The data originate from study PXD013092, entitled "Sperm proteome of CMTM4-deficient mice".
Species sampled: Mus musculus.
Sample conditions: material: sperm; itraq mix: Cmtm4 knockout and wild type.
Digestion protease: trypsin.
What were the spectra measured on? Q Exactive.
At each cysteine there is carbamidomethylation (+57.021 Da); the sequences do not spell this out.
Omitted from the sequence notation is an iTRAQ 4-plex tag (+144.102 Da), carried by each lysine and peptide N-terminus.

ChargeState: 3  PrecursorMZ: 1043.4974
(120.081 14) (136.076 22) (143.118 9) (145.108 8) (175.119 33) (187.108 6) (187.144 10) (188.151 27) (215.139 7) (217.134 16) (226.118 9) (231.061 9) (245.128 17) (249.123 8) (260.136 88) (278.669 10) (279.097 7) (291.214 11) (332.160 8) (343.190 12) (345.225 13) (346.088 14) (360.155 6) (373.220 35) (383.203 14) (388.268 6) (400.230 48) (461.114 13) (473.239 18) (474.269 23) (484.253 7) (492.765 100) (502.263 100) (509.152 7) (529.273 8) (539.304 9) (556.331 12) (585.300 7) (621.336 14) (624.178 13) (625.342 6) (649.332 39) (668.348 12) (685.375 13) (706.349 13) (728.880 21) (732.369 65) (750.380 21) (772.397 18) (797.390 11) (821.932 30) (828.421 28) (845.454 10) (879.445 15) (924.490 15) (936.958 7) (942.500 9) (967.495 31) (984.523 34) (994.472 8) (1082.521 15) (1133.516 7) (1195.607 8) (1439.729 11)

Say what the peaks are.
120.081 [imm. F]; 136.076 [imm. Y]; 145.108 [cleaved tag]; 175.119 [y1]; 187.108 [internal-VS]; 187.144 [internal-TI-CO]; 215.139 [internal-TI]; 217.134 [internal-PF-CO]; 226.118 [internal-PQ]; 231.061 [internal-DD]; 245.128 [internal-PF]; 249.123 [internal-FT]; 260.136 [b1]; 278.669 [y4 2+]; 279.097 [internal-YD]; 332.160 [internal-SPF]; 343.190 [y5 2+]; 345.225 [a2]; 346.088 [internal-DDD]; 373.220 [b2]; 383.203 [y3-NH3]; 400.230 [y3]; 461.114 [internal-DDDD]; 473.239 [internal-PFLD]; 474.269 [a3]; 484.253 [b3-H2O]; 492.765 [y8 2+]; 502.263 [b3]; 509.152 [internal-YDDD]; 539.304 [y4-NH3]; 556.331 [y4]; 621.336 [a4]; 649.332 [b4]; 668.348 [y5-NH3]; 685.375 [y5]; 728.880 [y12 2+]; 732.369 [b5-H2O]; 750.380 [b5]; 772.397 [y13 2+]; 797.390 [y6-NH3]; 821.932 [y14 2+]; 845.454 [b6-H2O]; 879.445 [y15 2+]; 936.958 [y16 2+]; 967.495 [y8-NH3]; 984.523 [y8]; 994.472 [y17 2+]; 1082.521 [y9-NH3]; 1133.516 [y19 2+]; 1195.607 [y10-NH3]; 1439.729 [y12-NH3]

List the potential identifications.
{"DLEFTIYDDDDVSPFLDGLEERPQR": "very high, 99%"}

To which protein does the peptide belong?
Proteasome subunit alpha type-1 (Psma1, Q9R1P4), residues 218 to 242.

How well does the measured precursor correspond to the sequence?
Calc. m/z 1043.4987, error -1.3 ppm.